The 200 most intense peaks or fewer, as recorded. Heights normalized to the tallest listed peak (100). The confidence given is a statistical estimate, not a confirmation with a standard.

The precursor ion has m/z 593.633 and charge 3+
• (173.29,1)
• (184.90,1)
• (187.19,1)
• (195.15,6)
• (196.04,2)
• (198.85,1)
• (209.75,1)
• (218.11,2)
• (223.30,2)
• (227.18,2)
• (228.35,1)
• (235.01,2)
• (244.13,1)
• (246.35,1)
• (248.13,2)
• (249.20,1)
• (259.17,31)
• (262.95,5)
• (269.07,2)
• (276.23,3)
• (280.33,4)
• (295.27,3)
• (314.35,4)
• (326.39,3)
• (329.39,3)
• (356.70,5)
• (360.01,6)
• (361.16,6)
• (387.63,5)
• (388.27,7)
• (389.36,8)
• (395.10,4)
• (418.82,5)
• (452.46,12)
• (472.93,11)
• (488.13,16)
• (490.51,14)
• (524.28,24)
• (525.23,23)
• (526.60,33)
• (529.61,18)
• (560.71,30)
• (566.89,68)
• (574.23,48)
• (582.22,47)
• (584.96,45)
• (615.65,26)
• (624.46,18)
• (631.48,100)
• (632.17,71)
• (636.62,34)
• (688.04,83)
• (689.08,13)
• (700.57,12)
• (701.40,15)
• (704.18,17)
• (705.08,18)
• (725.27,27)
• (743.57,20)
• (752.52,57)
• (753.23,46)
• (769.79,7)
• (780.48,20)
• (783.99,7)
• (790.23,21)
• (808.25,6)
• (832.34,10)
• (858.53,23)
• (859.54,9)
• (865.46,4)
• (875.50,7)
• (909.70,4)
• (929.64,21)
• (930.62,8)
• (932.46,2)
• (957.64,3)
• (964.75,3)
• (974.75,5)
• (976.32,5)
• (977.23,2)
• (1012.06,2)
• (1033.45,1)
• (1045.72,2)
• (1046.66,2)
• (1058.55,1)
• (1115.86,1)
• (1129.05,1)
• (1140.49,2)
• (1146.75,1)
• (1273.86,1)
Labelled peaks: 259.17 is b2-NH3, 276.23 is b2, 452.46 is y8++, 488.13 is y9++, 490.51 is y4, 529.61 is b10-H2O++ or b10-NH3++, 574.23 is y11++, 631.48 is y12++, 688.04 is y13++, 704.18 is y6, 743.57 is y14-H2O++, 752.52 is y14++, 832.34 is y7
Putative IDs:
#1 QM[Oxidation]ELDTAAAKVDELTK (99%)
PTMs: oxidation on M2 | Molecular formula: C74H127N19O29S | Theoretical neutral mass: 1777.8768 Da | Matched intensity: 34% | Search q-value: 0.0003 | From protein: RelA-associated inhibitor (PPP1R13L, Q8WUF5)

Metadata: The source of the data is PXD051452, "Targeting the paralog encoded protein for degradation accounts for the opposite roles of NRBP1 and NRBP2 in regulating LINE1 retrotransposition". Sample species: Homo sapiens. Proteins were subjected to digestion with trypsin. Low-resolution MS/MS; allow 0.5 m/z on fragment masses.